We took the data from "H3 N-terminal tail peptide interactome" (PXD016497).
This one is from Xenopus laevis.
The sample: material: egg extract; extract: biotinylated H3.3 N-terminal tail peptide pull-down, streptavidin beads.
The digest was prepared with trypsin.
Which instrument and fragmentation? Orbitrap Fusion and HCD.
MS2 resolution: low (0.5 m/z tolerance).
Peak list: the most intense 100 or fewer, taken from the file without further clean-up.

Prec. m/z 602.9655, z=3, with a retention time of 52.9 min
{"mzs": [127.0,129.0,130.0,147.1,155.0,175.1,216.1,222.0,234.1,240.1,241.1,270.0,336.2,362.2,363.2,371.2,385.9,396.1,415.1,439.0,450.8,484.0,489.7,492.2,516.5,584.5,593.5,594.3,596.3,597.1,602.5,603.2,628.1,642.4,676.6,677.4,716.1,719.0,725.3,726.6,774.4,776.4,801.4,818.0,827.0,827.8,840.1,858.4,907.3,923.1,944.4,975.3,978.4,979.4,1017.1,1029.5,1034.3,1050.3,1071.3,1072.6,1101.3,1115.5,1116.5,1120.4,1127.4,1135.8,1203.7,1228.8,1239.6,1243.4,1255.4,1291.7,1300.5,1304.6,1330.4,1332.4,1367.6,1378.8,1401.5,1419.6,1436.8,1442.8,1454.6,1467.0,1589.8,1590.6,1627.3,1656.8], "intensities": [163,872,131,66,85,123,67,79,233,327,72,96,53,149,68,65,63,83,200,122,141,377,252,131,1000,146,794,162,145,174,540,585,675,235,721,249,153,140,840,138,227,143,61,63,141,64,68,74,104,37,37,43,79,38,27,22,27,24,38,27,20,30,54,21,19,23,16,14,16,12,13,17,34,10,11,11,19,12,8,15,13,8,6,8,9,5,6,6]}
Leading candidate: GPDTHAIHAMGDKIESK [99%]
Mass error: +0.9 ppm; From protein: Propionyl-CoA carboxylase alpha chain, mitochondrial (pcca.L, A0A1L8HH71); Protein positions: 161-177; Species: Xenopus laevis; Stretches of unproven order: G1-P2, H5-I7, G11-E15
Peak assignments: 127.0 (a(2)), 129.0 (y(1)-H2O), 147.1 (y(1)), 155.0 (b(2)), 216.1 (y(2)-H2O), 234.1 (y(2)), 270.0 (b(3)), 371.2 (b(4)), 396.1 (b(12)-H2O+++), 415.1 (b(8)++), 450.8 (b(9)++), 489.7 (y(9)++), 516.5 (b(10)++), 593.5 (b(12)-H2O++), 597.1 (p-H2O+++), 719.0 (y(13)++), 776.4 (y(7)), 818.0 (y(15)-H2O++), 827.0 (y(15)++), 907.3 (y(8)), 978.4 (y(9)), 979.4 (y(9) isotope), 1115.5 (y(10)), 1436.8 (y(13))